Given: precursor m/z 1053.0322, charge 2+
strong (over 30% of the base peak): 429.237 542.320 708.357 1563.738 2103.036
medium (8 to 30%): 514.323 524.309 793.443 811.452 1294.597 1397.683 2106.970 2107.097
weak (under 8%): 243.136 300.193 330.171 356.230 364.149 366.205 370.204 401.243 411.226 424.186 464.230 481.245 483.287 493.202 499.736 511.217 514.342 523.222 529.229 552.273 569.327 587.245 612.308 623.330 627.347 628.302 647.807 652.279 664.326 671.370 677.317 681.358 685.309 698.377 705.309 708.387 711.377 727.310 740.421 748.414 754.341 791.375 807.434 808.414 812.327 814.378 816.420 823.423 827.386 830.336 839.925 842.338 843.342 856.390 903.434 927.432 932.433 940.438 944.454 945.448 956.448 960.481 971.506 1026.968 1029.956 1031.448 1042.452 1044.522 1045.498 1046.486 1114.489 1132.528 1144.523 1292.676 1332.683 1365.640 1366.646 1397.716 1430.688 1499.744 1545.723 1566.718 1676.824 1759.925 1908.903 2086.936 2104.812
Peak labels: 464.230 y4, 708.357 y6 +PF, 807.434 y7 +V, 1294.597 y11, 647.807 y11^2, 1365.640 y12 +A, 1563.738 y14 +PT, 1676.824 y15 +I, 903.434 y16^2 +E, 300.193 b3 +SVI, 429.237 b4 +E, 542.320 b5 +I, 740.421 b7 +PT, 811.452 b8 +A, 1397.683 b13, 1499.744 y14-CH4SO, 1545.723 y14-H2O, 411.226 b4-H2O, 524.309 b5-H2O, 793.443 b8-H2O, 401.243 a4, 514.323 a5, 1044.522 precursor-NH3^2, 243.136 internal-IE
Hits:
1. SVIEIPTAPM(ox)ENVPFTESK, probability 90%
Molecular formula: C93H149N21O32S
Intensity explained: 58%
Taxon: Homo sapiens
Looks chimeric with: DVLEGYNGTIFAYGQTSSGK [z=2] - 664.326 y7, 677.317 b6, 827.386 y8, 1045.498 y10, 1430.688 y14

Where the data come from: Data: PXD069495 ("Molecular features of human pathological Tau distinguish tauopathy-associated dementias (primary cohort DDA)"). The sample derives from Homo sapiens. Experimental condition: material: cerebral cortex; clinical group: chronic traumatic encephalopathy; extract: sarkosyl-insoluble fraction. Digest: trypsin. MS instrument: timsTOF Pro.